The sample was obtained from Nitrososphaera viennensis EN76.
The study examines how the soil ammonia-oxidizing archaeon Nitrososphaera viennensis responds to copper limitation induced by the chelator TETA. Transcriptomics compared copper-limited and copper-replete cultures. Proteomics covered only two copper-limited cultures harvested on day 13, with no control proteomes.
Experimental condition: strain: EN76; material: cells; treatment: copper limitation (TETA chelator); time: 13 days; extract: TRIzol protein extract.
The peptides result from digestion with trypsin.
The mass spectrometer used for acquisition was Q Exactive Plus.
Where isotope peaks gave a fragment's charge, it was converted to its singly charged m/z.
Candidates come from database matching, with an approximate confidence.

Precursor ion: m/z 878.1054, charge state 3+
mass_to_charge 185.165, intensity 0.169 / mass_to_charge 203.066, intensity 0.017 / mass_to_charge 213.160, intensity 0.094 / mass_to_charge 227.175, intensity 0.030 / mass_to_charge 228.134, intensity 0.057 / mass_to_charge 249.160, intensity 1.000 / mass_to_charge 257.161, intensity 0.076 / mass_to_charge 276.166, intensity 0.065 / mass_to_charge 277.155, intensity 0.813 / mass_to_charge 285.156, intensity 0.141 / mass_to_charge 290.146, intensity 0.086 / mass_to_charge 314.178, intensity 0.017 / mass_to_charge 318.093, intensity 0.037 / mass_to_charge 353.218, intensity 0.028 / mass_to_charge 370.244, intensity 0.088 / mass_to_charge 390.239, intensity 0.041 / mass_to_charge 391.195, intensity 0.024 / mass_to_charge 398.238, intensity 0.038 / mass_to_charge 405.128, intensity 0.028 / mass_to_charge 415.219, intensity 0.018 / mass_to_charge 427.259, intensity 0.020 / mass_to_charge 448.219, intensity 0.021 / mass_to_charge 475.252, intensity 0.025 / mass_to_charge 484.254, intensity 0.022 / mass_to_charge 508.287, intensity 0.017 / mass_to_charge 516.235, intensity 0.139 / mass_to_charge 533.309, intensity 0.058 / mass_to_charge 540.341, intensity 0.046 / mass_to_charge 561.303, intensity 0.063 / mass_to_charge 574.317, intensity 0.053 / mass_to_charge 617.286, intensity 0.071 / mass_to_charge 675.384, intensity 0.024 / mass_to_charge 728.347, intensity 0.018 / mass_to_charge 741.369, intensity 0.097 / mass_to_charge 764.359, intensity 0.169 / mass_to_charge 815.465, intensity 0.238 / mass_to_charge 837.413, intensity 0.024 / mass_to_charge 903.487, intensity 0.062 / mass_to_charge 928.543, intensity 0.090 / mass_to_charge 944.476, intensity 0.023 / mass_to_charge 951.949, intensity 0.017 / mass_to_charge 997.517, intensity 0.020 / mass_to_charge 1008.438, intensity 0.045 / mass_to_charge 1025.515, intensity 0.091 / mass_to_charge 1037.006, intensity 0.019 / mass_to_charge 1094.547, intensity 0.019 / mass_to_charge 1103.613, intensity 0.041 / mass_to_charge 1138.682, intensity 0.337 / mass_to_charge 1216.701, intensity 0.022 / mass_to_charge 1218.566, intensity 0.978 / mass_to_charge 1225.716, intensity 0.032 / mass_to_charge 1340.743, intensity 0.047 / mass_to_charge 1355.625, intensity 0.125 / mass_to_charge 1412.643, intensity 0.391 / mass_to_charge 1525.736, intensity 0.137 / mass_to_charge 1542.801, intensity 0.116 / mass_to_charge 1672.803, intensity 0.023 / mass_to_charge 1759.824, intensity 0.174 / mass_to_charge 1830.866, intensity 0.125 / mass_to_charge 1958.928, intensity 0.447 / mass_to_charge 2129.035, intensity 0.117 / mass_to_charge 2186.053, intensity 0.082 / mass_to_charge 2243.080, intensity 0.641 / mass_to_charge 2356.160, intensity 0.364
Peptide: IYLGGGLGAASFIGHPLEDFTPEDR
Chance of being right: 99%
Other candidates: none
Chemical formula: C120H178N30O37 | Theoretical neutral mass: 2631.2969 Da | Precursor mass error: -1.0 ppm | Intensity explained: 72% | Cleavages seen: 17 of 24 | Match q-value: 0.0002 | Organism: Nitrososphaera viennensis | Precursor neutral mass: 2631.294 Da | Residues the ladder does not order: I1-Y2, G8-A9, P16-L17, E18-D19, T21-E23, D24-R25
Annotated peaks: 228.134 (internal LGG) | 249.160 (a2) | 277.155 (b2) | 285.156 (internal LGGG) | 290.146 (y2) | 390.239 (b3) | 391.195 (internal YLGG) | 533.309 (a6) | 561.303 (b6) | 617.286 (y5) | 764.359 (y6) | 1008.438 (y8) | 1218.566 (y10) | 1355.625 (y11) | 1412.643 (y12) | 1525.736 (y13) | 1672.803 (y14) | 1759.824 (y15) | 1830.866 (y16) | 1958.928 (y18) | 2129.035 (y20) | 2186.053 (y21) | 2243.080 (y22) | 2356.160 (y23)